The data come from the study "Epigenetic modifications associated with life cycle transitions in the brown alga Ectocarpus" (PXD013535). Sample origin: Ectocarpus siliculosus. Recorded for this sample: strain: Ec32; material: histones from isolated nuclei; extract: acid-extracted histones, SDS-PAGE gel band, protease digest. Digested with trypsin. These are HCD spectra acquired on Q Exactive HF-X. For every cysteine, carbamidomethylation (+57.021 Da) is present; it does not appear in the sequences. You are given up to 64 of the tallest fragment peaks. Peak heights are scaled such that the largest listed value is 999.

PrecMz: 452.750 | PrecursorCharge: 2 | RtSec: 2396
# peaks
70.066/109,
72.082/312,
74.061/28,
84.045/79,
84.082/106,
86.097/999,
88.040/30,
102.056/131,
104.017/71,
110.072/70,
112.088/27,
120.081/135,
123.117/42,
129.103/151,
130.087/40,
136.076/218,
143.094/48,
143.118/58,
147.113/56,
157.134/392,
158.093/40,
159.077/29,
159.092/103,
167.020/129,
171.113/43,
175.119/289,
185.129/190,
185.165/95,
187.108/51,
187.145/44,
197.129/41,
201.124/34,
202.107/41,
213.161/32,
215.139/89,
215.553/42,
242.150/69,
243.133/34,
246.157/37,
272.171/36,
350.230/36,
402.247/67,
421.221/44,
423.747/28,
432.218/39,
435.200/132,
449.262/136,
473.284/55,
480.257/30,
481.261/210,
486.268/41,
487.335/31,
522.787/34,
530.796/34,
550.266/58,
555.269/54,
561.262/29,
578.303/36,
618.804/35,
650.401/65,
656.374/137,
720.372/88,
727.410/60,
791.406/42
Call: IAGLEVM(+15.99)R
Conf.: very strong, 99%
PTMs: oxidation on M7 | Molecular formula: C38H69N11O12S | Explained intensity: 53% | Bonds covered: 6 of 7 | Precursor neutral mass: 903.485 Da | Residues the ladder does not order: V6-M7
Peaks accounted for: 86.097 L/I immonium, 157.134 a2, 72.082 V immonium, 175.119 y1, 185.129 b2, 656.374 y6-CH4SO, 102.056 E immonium, 215.139 internal LE-CO, 720.372 y6, 84.045 E-H2O immonium, 242.150 b3, 727.410 y7-CH4SO, 143.118 internal GL-CO, 550.266 y4, 421.221 y3, 171.113 internal GL, 791.406 y7, 486.268 y4-CH4SO, 158.093 y1-NH3, 243.133 internal LE, 112.088 R-NH3 immonium